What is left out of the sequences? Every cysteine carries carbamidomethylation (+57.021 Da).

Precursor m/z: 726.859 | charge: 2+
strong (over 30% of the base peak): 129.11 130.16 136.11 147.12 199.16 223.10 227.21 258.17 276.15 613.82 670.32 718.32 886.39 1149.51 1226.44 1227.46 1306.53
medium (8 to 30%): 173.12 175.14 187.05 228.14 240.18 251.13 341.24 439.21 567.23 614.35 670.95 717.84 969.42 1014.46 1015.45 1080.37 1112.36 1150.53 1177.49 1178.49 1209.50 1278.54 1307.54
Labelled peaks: y1-H2O = 129.11, imm Y = 136.11, y1 = 147.12, a2 = 199.16, b2 = 227.21, y2-H2O = 258.17, y2 = 276.15, b3 = 341.24, y3 = 439.21, y4 = 567.23, y9++ = 613.82, y10++ = 670.32, prec-H2O++ = 718.32, b7 = 886.39, y7 = 969.42, b8 = 1014.46, b8 M+1 = 1015.45, y8 = 1112.36, b9 = 1177.49, b9 M+1 = 1178.49, y9-NH3 = 1209.50, y9 = 1226.44, y9 M+1 = 1227.46, b10 = 1306.53, b10 M+1 = 1307.54
Top candidate: ILNE(me)MRDQYEK
Probability: 85%
Modifications: methylation on E4
Chemical formula: C62H101N17O21S
Monoisotopic mass: 1451.7079 Da
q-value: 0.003
Measured neutral mass: 1451.703 Da
Order taken from the database: M5-D7

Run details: Organism(s): Homo sapiens. Recorded for this sample: material: cervical cytology cells (ThinPrep liquid-based sample); method: Orbitrap Fusion Lumos, DDA. Digestion enzyme: trypsin. Fragment masses are of low resolution, good to about 0.5 m/z.